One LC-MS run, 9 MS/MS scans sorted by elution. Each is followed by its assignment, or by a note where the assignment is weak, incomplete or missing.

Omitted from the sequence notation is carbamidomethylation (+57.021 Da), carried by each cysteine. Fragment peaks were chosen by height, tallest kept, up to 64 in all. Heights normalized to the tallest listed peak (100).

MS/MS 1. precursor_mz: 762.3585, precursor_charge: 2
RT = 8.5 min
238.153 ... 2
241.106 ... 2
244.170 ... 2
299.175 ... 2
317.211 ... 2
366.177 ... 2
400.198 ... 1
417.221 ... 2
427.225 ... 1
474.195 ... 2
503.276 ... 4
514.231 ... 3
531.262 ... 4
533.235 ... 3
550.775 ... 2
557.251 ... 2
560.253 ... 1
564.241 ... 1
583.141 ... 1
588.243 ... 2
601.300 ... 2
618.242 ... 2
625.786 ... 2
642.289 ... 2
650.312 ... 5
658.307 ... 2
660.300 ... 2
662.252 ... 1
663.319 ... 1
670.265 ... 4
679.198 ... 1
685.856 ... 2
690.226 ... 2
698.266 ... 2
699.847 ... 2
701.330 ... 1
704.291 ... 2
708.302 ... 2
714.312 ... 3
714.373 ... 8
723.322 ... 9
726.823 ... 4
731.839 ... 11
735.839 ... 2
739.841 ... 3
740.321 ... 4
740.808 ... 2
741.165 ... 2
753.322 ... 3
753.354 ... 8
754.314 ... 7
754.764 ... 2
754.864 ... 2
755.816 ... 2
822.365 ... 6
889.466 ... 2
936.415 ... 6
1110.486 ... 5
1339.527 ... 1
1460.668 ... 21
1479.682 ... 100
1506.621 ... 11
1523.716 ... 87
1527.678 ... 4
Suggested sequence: no peptide assigned

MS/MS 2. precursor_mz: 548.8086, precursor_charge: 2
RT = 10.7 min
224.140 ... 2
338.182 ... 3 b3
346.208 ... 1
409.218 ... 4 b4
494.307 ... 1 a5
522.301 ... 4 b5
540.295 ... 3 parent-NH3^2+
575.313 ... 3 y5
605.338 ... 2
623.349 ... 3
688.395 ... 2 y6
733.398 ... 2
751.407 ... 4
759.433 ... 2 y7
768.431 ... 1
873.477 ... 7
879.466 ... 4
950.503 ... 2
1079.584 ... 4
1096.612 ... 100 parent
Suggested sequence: LHSALSLAER (75%)

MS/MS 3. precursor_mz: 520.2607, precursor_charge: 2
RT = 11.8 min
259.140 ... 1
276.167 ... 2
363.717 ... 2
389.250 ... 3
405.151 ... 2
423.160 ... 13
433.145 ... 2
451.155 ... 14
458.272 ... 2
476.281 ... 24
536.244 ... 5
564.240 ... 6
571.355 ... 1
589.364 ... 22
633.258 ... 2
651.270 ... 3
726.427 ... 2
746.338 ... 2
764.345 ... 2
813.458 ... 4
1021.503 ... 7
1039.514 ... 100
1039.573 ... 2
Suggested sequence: unknown

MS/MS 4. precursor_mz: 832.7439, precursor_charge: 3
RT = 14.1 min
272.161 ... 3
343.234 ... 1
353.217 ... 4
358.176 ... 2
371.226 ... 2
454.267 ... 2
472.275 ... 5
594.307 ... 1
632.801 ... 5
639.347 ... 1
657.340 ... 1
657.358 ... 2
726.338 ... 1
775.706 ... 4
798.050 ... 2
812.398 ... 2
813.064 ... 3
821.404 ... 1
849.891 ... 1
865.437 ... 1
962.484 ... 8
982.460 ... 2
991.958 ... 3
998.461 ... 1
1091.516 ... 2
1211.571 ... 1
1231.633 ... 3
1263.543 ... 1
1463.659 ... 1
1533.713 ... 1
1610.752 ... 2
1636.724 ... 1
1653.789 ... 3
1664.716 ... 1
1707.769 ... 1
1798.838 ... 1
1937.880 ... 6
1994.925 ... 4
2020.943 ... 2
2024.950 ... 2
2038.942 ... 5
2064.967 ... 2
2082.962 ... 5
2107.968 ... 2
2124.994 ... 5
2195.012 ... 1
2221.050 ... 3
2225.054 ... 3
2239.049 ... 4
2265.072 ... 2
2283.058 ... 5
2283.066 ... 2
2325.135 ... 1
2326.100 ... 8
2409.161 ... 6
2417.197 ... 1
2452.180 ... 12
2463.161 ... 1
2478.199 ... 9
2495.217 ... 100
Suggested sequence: no confident match

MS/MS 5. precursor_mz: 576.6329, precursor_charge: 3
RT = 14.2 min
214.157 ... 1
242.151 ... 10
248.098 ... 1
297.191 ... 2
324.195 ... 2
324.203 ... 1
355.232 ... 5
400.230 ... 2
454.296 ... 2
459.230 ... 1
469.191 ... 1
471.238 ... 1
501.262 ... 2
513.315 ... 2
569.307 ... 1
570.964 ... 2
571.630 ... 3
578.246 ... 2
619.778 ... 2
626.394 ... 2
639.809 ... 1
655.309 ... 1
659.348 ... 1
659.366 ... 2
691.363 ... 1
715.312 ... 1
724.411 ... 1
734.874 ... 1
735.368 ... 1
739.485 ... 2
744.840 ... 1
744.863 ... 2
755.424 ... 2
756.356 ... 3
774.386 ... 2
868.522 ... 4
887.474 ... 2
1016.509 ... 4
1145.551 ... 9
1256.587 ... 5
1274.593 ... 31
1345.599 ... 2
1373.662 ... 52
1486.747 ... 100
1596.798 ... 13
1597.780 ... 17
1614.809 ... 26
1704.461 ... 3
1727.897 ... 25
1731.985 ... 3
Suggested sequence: unknown

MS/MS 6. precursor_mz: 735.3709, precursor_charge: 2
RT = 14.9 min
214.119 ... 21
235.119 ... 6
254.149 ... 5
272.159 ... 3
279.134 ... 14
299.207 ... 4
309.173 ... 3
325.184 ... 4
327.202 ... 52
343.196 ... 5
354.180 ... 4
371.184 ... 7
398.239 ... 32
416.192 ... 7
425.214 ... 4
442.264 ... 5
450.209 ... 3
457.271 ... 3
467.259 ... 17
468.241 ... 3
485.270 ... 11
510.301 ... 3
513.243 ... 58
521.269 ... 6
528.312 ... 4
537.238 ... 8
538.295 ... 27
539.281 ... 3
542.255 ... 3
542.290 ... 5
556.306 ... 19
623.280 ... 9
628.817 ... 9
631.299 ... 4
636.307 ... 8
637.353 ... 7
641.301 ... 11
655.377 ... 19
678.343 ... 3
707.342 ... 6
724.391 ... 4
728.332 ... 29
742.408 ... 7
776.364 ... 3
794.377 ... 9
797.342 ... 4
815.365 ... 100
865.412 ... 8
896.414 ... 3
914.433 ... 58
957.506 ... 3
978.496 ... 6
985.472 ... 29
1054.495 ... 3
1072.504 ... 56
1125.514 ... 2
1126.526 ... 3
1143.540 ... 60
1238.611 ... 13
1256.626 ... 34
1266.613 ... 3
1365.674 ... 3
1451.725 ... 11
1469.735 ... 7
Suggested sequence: none found

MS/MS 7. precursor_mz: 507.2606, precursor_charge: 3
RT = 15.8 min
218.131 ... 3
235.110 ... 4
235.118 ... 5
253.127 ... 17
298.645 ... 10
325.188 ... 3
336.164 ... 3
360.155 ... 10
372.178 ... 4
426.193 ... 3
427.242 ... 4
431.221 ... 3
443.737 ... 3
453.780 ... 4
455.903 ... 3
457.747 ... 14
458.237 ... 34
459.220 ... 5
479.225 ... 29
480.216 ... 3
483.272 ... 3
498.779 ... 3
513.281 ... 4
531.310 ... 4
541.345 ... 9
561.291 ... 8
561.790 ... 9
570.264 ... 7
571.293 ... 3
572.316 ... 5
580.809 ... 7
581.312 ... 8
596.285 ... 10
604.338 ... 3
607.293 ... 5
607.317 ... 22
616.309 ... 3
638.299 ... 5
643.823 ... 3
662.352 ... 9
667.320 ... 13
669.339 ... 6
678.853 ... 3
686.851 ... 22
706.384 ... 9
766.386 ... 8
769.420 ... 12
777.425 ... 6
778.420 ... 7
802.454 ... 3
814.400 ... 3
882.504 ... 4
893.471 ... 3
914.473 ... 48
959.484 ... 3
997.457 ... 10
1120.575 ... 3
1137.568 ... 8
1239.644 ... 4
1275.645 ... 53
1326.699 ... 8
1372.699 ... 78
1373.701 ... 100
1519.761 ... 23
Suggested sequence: unknown

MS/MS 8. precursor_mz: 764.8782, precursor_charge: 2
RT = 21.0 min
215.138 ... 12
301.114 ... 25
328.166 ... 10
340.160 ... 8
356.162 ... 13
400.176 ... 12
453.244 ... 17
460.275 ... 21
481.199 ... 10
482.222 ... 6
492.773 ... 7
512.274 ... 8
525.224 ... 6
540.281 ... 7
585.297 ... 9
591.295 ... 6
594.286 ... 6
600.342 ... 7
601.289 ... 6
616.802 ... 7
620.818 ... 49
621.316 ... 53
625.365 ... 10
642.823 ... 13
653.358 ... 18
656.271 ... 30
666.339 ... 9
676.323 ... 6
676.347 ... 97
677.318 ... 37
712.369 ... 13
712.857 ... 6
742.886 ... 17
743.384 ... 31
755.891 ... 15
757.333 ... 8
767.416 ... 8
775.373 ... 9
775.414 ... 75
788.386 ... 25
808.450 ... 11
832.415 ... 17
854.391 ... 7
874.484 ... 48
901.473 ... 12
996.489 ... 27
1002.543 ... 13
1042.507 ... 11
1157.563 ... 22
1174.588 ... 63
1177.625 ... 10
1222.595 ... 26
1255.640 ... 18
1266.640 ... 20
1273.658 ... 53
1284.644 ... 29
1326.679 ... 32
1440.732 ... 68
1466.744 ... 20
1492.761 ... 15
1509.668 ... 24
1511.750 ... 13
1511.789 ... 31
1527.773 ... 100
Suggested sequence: no peptide assigned

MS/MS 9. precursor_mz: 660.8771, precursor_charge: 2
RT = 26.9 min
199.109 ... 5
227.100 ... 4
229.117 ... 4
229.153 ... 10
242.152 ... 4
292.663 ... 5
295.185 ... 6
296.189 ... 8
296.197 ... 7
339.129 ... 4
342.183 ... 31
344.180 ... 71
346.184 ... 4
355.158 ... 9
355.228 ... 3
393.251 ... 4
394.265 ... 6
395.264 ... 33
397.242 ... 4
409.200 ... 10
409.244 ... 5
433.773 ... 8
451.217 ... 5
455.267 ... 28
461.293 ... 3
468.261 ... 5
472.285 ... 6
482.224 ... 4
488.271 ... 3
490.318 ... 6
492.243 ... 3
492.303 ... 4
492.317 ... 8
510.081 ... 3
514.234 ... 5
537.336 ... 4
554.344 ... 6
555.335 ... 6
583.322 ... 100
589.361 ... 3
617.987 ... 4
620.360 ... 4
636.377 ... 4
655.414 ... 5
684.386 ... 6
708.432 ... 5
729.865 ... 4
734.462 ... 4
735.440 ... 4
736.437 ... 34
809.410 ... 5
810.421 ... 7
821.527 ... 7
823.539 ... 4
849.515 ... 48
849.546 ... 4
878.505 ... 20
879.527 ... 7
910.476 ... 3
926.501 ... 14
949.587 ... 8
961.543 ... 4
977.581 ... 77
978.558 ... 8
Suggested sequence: not identified

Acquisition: The sample was obtained from Akkermansia muciniphila ATCC BAA-835. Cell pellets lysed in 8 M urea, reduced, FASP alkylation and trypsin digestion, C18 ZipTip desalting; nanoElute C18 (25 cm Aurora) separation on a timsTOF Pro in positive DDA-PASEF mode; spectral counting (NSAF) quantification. Recorded for this sample: strain: ATCC BAA-835; treatment: monoculture; medium: BHI base medium; material: cell pellet; time: 24 h. Digestion of the proteins employed trypsin. The instrument was timsTOF Pro.